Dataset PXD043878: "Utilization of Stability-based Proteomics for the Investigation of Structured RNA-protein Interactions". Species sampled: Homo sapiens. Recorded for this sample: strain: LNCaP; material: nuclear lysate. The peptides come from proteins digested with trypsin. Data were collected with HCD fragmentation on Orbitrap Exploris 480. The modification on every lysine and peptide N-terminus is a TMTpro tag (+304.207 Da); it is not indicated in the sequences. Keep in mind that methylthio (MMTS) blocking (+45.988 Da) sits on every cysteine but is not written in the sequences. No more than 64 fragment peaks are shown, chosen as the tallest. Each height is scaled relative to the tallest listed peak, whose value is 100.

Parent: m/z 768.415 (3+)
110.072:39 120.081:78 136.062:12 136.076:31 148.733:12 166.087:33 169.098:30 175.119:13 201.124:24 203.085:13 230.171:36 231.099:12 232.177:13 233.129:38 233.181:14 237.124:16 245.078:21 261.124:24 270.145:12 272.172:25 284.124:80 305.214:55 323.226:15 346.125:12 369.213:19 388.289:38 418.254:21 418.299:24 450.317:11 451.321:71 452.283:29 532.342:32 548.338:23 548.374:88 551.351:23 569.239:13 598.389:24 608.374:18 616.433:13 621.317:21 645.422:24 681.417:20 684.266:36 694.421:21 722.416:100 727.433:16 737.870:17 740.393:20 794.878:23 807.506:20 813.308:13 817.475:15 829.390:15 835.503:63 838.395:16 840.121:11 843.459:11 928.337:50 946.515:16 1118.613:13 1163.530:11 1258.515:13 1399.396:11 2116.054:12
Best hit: FVGNLPADITEDEFK
Certainty: confident
Mods: only the fixed ones
Formula: C93[13C]14H165N19[15N]4O32
Monoisotopic mass: 2302.2342 Da
Explained intensity: 37%
Bond coverage: 9 of 14
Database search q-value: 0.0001
Species: Homo sapiens
Observed mass: 2302.223 Da
Specificity: one end was not made by the enzyme
Stretches of unproven order: P6-D8, I9-D12
Assignments: 120.081 (immonium F) | 284.124 (internal PAD) | 305.214 (cleaved tag) | 346.125 (internal TED) | 451.321 (y1) | 452.283 (b1) | 551.351 (b2) | 598.389 (y2) | 608.374 (b3) | 694.421 (a4) | 722.416 (b4) | 727.433 (y3) | 807.506 (a5) | 835.503 (b5) | 1118.613 (b8)